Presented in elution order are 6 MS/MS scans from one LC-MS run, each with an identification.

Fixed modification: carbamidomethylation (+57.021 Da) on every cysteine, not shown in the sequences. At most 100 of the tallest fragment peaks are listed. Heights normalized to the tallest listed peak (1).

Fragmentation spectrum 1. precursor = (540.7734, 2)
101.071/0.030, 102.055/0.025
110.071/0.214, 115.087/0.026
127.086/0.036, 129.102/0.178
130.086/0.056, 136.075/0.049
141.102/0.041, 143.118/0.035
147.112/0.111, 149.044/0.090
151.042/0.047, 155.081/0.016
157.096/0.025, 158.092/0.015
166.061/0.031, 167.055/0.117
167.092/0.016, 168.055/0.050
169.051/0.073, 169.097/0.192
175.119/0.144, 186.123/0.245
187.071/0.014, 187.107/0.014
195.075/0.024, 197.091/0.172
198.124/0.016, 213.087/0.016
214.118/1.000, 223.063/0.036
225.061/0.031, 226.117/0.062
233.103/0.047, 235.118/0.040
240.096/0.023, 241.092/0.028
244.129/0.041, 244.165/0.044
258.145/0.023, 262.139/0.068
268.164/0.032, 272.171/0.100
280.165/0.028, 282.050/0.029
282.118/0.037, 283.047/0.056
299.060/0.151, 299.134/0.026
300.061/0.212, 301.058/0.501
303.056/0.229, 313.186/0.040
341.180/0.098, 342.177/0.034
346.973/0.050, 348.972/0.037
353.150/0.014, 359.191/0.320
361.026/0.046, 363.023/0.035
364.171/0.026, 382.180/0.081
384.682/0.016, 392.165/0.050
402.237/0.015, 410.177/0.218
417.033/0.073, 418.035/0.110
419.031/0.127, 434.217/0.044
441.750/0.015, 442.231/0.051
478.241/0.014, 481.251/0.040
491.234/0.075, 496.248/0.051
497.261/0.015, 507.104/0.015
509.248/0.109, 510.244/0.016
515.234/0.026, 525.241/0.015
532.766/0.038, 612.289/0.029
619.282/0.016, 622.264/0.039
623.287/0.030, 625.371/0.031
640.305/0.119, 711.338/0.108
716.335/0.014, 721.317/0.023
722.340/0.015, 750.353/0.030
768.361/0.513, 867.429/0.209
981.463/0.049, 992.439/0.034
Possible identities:
1. VNVGAGSHPN(deam)K	secure
What each peak is: immonium H (110.071) | y1-H2O (129.102) | y1-NH3 (130.086) | y1 (147.112) | VG internal (157.096) | a2 (186.123) | b2-NH3 (197.091) | PN(deam) internal (213.087) | b2 (214.118) | HP internal (235.118) | y2-H2O (244.129) | y2 (262.139) | GSH internal (282.118) | b3 (313.186) | y3-H2O (341.180) | NVGA internal (342.177) | y3 (359.191) | y8²⁺ (384.682) | y9²⁺ (434.217) | y4-H2O (478.241) | y10²⁺ (491.234) | y4 (496.248) | y6 (640.305) | y7 (711.338) | y8-H2O (750.353) | y8 (768.361) | y9 (867.429) | y10 (981.463)

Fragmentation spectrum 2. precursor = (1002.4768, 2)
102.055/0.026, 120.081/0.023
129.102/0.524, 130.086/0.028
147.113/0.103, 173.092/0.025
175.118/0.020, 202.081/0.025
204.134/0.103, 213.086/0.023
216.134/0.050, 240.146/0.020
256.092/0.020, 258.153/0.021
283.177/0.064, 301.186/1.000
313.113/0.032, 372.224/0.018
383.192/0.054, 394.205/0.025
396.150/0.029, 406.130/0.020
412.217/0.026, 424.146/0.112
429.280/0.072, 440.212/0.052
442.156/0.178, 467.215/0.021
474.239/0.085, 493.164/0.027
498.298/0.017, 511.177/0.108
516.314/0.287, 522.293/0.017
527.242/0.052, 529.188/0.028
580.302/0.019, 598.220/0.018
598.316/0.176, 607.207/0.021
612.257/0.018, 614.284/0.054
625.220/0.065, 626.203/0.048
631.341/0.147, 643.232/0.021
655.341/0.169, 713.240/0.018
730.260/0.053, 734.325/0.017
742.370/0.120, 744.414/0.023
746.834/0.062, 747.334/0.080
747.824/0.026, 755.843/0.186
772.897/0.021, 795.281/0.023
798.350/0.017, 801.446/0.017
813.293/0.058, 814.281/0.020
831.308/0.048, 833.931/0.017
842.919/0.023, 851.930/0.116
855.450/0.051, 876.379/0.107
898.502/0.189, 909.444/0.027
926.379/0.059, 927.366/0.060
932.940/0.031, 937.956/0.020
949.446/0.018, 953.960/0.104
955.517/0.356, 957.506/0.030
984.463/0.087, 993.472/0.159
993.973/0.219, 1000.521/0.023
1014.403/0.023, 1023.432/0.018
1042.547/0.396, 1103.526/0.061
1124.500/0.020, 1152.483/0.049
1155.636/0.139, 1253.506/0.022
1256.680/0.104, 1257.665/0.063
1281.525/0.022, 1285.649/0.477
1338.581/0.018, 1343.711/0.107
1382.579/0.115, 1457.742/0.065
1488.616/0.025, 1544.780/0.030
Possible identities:
1. EGN(deam)GTSNSTLSGPGLDSKPGK	secure
What each peak is: a1 (102.055) | y1-H2O (129.102) | y1-NH3 (130.086) | y1 (147.113) | SN internal (202.081) | y2 (204.134) | SK internal (216.134) | y3-H2O (283.177) | y3 (301.186) | PGLD internal (383.192) | y4 (429.280) | b5-H2O (442.156) | y5-H2O (498.298) | y5 (516.314) | b6-H2O (529.188) | PGLDSK internal (598.316) | y6 (631.341) | b7-H2O (643.232) | b8-H2O (730.260) | y7 (744.414) | y16²⁺ (772.897) | y8 (801.446) | b9-H2O (831.308) | y18-H2O²⁺ (842.919) | y18²⁺ (851.930) | y9 (898.502) | y19²⁺ (909.444) | y20²⁺ (937.956) | y10 (955.517) | precursor-H2O²⁺ (993.472) | precursor-NH3²⁺ (993.973) | y11 (1042.547) | y12 (1155.636) | y13 (1256.680) | y14 (1343.711) | y15 (1457.742) | b16 (1488.616) | y16 (1544.780)

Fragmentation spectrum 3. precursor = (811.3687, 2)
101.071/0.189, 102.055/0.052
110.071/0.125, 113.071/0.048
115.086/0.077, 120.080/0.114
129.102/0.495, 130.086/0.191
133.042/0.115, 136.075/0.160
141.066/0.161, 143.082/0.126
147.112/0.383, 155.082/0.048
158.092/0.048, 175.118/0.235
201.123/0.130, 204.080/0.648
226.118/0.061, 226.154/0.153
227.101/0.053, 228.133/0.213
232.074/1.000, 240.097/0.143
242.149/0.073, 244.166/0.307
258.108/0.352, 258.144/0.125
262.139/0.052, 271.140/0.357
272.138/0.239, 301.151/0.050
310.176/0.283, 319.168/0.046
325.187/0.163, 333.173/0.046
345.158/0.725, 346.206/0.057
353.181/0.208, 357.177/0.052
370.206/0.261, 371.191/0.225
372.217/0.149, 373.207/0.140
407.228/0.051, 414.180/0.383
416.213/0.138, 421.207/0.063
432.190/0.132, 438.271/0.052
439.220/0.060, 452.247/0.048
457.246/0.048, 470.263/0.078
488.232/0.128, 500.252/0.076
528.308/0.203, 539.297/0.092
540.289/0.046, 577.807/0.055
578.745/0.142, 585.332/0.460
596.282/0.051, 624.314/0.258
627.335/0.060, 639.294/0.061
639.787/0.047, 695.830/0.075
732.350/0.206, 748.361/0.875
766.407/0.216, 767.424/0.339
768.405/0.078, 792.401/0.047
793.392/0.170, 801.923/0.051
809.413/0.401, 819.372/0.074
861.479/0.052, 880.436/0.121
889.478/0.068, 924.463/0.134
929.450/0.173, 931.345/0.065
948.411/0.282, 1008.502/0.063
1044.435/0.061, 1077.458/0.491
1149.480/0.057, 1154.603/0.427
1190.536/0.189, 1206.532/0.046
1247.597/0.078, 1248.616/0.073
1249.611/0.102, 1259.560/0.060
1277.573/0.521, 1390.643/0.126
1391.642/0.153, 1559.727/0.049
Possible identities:
1. CALSIEESCRPGDK	secure
What each peak is: immonium E (102.055) | y1-H2O (129.102) | y1-NH3 (130.086) | a1 (133.042) | y1 (147.112) | a2 (204.080) | b2 (232.074) | y2 (262.139) | y3-H2O (301.151) | b3 (345.158) | b4-H2O (414.180) | y4 (416.213) | b4 (432.190) | y11²⁺ (639.294) | y12²⁺ (695.830) | y6 (732.350) | y7 (819.372) | y8 (948.411) | y9 (1077.458) | y10 (1190.536) | b10 (1206.532) | y11-H2O (1259.560) | y11 (1277.573) | y12 (1390.643) | y12 13C (1391.642)

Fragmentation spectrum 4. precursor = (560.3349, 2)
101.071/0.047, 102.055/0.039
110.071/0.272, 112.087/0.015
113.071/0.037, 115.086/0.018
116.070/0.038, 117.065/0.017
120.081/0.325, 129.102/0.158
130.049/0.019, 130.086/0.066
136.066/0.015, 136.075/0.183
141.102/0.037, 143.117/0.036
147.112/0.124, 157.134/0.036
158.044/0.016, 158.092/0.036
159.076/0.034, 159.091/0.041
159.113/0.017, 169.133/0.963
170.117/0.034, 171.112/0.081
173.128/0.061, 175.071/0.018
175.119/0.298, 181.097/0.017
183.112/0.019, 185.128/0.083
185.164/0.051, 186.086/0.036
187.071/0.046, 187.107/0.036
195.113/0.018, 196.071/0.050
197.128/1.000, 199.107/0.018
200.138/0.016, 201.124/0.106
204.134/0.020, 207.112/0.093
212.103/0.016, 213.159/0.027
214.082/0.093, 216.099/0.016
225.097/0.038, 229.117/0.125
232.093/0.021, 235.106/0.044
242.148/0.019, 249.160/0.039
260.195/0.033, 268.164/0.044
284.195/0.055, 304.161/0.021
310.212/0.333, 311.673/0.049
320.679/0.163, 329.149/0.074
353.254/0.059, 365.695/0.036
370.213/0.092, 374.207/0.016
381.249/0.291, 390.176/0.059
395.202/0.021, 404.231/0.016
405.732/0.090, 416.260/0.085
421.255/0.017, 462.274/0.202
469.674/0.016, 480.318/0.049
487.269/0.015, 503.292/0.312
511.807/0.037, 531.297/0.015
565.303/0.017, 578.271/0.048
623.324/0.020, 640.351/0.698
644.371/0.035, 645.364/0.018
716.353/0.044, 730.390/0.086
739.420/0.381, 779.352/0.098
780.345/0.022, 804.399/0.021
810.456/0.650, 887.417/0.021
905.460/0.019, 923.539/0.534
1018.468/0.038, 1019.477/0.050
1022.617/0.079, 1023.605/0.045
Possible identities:
1. PVIAVHSGIAR	secure
What each peak is: immonium H (110.071) | immonium R-NH3 (112.087) | AV-CO internal (143.117) | IA-CO internal (157.134) | y1-NH3 (158.092) | a2 (169.133) | AV internal (171.112) | y1 (175.119) | IA internal (185.128) | VI-CO internal (185.164) | b2 (197.128) | VI internal (213.159) | HS internal (225.097) | GIA internal (242.148) | VIA internal (284.195) | b3 (310.212) | y6-H2O²⁺ (311.673) | y6²⁺ (320.679) | a4 (353.254) | y7²⁺ (370.213) | b4 (381.249) | AVHS internal (395.202) | y8²⁺ (405.732) | y4 (416.260) | IAVH internal (421.255) | y9²⁺ (462.274) | b5 (480.318) | y5 (503.292) | y10²⁺ (511.807) | y6-NH3 (623.324) | y6 (640.351) | y7 (739.420) | y8 (810.456) | y9 (923.539) | y10 (1022.617)

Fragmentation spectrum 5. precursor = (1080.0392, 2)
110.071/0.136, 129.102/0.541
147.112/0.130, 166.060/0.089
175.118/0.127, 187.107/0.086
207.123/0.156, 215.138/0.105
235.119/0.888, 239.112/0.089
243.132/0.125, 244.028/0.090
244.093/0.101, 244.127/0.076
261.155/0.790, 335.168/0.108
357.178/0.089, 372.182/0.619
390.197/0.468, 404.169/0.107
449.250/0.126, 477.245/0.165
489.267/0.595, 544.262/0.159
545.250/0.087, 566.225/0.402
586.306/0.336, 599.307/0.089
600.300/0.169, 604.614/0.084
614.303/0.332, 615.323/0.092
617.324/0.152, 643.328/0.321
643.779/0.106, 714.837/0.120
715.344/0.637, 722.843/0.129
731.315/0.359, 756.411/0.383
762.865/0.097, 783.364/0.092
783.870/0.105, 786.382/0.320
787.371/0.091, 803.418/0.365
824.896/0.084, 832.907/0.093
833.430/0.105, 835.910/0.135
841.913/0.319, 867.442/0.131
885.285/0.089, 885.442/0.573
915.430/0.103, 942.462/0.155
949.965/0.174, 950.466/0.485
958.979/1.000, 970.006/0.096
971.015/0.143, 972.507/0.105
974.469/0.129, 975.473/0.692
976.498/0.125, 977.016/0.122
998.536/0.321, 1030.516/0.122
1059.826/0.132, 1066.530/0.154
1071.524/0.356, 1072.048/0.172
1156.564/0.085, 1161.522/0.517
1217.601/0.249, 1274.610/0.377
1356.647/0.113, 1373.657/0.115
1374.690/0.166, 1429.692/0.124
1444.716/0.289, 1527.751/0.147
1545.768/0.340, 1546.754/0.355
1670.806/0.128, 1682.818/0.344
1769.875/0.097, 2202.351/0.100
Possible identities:
1. IEPHHTAVLGEGDSVQVENK	secure
What each peak is: immonium H (110.071) | y1-H2O (129.102) | y1 (147.112) | SV internal (187.107) | PH-CO internal (207.123) | a2 (215.138) | PH internal (235.119) | HT internal (239.112) | b2 (243.132) | EN internal (244.093) | y2-NH3 (244.127) | y2 (261.155) | QVE internal (357.178) | y3-H2O (372.182) | y3 (390.197) | a4 (449.250) | b4 (477.245) | y4 (489.267) | PHHTA internal (544.262) | a5 (586.306) | y5-H2O (599.307) | y5-NH3 (600.300) | b5 (614.303) | y5 (617.324) | PHHTAV internal (643.328) | b6 (715.344) | b15-H2O²⁺ (762.865) | b7 (786.382) | y7 (803.418) | y16-H2O²⁺ (832.907) | b16²⁺ (835.910) | y16²⁺ (841.913) | b8-H2O (867.442) | b8 (885.442) | b18²⁺ (949.965) | y18-NH3²⁺ (950.466) | y18²⁺ (958.979) | y9 (975.473) | b9 (998.536) | precursor-NH3²⁺ (1071.524) | y11 (1161.522) | y12 (1274.610) | b13 (1356.647) | y14 (1444.716) | y15-H2O (1527.751) | y15 (1545.768) | b16 (1670.806) | y16 (1682.818) | b17 (1769.875)

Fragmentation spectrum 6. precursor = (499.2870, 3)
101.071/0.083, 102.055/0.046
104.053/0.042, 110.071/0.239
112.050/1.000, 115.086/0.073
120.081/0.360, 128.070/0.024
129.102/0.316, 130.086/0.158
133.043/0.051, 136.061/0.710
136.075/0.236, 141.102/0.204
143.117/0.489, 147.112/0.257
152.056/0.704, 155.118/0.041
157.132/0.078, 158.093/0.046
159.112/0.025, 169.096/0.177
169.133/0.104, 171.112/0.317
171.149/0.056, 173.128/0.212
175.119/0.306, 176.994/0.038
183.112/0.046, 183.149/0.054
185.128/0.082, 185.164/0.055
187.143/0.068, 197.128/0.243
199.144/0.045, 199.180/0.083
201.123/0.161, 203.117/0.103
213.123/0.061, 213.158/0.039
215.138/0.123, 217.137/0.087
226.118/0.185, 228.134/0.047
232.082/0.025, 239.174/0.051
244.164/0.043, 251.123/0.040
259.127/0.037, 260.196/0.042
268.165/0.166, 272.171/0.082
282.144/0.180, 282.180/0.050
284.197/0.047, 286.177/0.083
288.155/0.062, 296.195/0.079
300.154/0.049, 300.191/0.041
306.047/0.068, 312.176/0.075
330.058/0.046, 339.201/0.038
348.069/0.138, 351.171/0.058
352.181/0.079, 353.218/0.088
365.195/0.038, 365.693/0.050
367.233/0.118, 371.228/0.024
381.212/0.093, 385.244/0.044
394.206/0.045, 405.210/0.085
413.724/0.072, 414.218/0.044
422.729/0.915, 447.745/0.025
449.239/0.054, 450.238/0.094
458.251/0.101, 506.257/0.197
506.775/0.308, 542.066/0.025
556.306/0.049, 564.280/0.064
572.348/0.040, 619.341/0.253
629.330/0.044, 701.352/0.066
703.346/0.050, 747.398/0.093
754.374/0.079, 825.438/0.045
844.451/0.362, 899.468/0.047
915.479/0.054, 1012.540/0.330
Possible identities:
1. VAITVPAPQLGHHR	secure
What each peak is: immonium Q (101.071) | immonium H (110.071) | a2 (143.117) | y1-NH3 (158.093) | b2 (171.112) | y1 (175.119) | VPA internal (268.165) | b3 (284.197) | AIT internal (286.177) | y2 (312.176) | PQL internal (339.201) | y6-NH3²⁺ (365.693) | b4-H2O (367.233) | b4 (385.244) | PAPQ internal (394.206) | y7-NH3²⁺ (414.218) | y7²⁺ (422.729) | y3 (449.239) | y8²⁺ (458.251) | y4 (506.257) | y9²⁺ (506.775) | y10²⁺ (556.306) | y5 (619.341) | y6 (747.398) | y7 (844.451) | y9 (1012.540)

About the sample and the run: Material from Homo sapiens was analysed. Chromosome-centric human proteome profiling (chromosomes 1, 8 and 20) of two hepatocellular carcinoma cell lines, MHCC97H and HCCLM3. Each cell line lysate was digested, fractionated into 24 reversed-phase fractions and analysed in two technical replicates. Sample conditions: run type: fraction series; strain: MHCC97H; material: cells; health: hepatocellular carcinoma; method: Q Exactive, data-dependent LC-MS/MS. Note that fragmentation was by HCD.